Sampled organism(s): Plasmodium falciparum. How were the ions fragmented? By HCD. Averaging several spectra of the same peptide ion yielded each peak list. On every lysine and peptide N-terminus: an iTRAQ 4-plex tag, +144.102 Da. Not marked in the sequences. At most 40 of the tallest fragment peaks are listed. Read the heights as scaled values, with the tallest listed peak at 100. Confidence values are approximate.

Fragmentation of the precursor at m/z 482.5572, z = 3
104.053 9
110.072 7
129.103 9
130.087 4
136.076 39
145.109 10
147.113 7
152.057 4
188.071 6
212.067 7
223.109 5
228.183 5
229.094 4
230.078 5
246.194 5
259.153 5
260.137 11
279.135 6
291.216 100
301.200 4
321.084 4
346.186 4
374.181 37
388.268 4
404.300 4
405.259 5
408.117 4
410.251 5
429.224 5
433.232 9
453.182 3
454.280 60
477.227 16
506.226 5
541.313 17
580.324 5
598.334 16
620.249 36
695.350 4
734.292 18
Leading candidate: DNMDNNGSYK - firm
Modified residues: only the fixed ones | Calculated monoisotopic mass: 1444.6496 Da | Share of listed intensity explained: 76% | Cleavages seen: 8 of 9
Annotation: y1 at 291.216 | y2 at 454.280 | Imm-Y at 136.076 | b2 at 374.181 | b4 at 620.249 | b5 at 734.292 | y3 at 541.313 | y4 at 598.334 | a3 at 477.227 | b1 at 260.137 | intact tag at 145.109 | Imm-M at 104.053 | y4-18 at 580.324 | internal DN at 230.078 | internal NN at 229.094 | y5-17 at 695.350 | a2 at 346.186